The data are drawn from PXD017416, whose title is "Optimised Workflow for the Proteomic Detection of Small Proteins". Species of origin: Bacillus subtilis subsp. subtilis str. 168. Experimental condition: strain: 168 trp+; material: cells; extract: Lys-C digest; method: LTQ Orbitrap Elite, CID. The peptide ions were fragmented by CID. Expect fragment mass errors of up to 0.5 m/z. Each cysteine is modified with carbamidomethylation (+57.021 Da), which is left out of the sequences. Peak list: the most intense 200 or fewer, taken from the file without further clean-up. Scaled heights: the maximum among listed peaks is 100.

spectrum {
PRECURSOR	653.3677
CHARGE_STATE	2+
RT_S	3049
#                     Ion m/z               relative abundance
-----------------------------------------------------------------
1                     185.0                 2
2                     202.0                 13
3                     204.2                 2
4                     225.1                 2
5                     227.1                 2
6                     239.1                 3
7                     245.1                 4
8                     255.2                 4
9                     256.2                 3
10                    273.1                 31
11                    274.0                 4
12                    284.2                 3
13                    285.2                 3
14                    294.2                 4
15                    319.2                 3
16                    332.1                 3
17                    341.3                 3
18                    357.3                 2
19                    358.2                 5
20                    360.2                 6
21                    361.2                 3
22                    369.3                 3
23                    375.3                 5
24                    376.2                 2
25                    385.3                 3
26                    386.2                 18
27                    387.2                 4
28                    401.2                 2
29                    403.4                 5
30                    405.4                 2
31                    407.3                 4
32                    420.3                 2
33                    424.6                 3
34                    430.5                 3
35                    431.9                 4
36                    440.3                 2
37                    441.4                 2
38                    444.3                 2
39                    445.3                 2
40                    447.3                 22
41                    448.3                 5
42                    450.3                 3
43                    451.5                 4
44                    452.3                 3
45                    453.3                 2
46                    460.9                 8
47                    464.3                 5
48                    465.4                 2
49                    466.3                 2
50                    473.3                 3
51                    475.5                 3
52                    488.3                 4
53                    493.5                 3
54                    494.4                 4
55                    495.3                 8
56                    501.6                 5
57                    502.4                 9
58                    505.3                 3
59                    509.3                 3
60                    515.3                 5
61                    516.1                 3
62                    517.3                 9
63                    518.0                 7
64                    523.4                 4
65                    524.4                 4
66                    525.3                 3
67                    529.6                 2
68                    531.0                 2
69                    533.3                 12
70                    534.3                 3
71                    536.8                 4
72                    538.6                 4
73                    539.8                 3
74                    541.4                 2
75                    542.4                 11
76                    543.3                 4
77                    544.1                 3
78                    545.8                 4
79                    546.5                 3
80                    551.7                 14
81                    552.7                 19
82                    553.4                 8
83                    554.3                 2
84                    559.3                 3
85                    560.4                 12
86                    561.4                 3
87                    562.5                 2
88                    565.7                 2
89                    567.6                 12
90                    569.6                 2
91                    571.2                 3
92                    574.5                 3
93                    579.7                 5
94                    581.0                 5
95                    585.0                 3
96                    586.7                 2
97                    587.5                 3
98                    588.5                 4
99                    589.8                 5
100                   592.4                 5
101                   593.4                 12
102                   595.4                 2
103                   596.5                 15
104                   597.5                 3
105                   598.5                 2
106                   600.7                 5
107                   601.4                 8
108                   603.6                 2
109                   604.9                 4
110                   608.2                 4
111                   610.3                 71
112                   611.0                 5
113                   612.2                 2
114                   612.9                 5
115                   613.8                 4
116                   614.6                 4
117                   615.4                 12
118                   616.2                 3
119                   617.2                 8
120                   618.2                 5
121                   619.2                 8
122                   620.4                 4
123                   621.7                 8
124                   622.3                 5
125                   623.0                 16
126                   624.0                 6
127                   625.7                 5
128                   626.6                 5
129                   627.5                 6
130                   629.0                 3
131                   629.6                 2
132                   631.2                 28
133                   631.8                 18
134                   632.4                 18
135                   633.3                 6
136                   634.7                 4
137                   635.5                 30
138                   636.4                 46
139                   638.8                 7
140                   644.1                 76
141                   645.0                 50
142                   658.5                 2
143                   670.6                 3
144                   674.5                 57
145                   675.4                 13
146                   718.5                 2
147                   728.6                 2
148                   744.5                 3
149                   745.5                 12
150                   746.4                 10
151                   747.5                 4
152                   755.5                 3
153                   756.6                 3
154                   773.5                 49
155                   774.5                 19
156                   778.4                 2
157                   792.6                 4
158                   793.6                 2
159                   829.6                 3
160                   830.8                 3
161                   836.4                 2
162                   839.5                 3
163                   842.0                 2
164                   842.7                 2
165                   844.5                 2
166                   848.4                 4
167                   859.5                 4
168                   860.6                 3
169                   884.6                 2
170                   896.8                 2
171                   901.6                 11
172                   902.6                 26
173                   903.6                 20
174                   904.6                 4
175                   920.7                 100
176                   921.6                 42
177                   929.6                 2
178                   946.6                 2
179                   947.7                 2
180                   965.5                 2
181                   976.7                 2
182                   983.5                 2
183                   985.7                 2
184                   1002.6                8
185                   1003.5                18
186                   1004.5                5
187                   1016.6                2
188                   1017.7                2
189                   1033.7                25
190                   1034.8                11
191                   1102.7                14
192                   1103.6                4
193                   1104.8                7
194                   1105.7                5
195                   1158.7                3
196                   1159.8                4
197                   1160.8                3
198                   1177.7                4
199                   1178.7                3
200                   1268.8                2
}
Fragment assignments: y2 at 204.2, y4 at 447.3, y5 at 560.4, y6 at 674.5, y7 at 773.5, y8 at 920.7, y9 at 1033.7, y9^2 at 517.3, y10 at 1104.8, y11^2 at 596.5, b2 at 202.0, b3 at 273.1, b4 at 386.2, b5 at 533.3, b6 at 632.4, b8 at 859.5, b9 at 946.6, b10 at 1102.7, y5-H2O at 542.4, y7-H2O at 755.5, y8-H2O at 902.6, b3-H2O at 255.2, b4-NH3 at 369.3, b5-H2O at 515.3, b6-NH3 at 615.4, precursor-H2O^2 at 644.1, b4 M+1 at 387.2, y4 M+1 at 448.3, b5 M+1 at 534.3, y5 M+1 at 561.4, b6-NH3 M+1 at 616.2, b6 M+1 at 633.3, y6 M+1 at 675.4, y7 M+1 at 774.5, y8 M+1 at 921.6, y9 M+1 at 1034.8, b10 M+1 at 1103.6, y10 M+1 at 1105.7
Proposed sequence: NSAIFVNISRGK - near certain
Elemental formula: C57H96N18O17
Explained intensity: 43%
Bonds covered: 10 of 11
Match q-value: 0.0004
Organism: Bacillus subtilis
Measured neutral mass: 1304.721 Da
Stretches of unproven order: G11-K12